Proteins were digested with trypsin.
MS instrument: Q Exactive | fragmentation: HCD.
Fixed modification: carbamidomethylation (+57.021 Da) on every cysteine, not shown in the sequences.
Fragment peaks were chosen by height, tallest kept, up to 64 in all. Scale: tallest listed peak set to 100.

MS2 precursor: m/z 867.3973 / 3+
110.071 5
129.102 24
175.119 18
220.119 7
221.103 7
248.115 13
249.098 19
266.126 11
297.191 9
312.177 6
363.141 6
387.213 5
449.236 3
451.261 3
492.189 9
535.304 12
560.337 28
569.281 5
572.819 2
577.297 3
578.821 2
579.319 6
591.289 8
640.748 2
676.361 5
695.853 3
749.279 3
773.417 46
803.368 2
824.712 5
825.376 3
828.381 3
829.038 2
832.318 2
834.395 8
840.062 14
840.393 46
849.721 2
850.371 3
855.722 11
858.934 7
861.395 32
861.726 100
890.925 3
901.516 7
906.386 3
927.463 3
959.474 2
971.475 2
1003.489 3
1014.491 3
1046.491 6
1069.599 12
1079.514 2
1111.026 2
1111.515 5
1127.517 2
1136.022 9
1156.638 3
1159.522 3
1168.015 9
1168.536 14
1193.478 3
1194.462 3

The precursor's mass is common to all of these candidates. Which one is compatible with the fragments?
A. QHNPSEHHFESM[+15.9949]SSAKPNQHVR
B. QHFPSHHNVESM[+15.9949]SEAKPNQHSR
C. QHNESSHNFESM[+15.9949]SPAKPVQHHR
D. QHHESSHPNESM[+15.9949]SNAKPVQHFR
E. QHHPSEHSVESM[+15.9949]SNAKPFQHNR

Answer: C (QHNESSHNFESM[+15.9949]SPAKPVQHHR). b and y ion matches: 4 for A, 4 for B, 20 for C, 3 for D and 4 for E.

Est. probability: 99%
Peaks accounted for: precursor-NH3³⁺ (861.726) | y6 (773.417) | precursor-H2O³⁺ (861.395) | b2-NH3 (249.098) | y1 (175.119) | b2-H2O (248.115) | y9²⁺ (535.304) | y9 (1069.599) | b2 (266.126) | int. PAK (297.191) | b4-NH3 (492.189) | y20²⁺ (1168.015) | b20-H2O²⁺ (1136.022) | y7 (901.516) | y15-CH4SO²⁺ (858.934) | b3-NH3 (363.141) | y18²⁺ (1046.491) | y2 (312.177) | y21³⁺ (824.712) | y6²⁺ (387.213) | immonium H (110.071) | y5 (676.361) | y15²⁺ (890.925) | y4 (577.297) | b10-NH3 (1193.478) | y18-CH4SO²⁺ (1014.491) | y3 (449.236) | y12²⁺ (695.853) | y16-CH4SO²⁺ (927.463) | y10 (1156.638) | y7²⁺ (451.261) | y20-NH3²⁺ (1159.522) | y10²⁺ (578.821) | b11-NH3²⁺ (640.748) | y16²⁺ (959.474) | y19²⁺ (1111.026)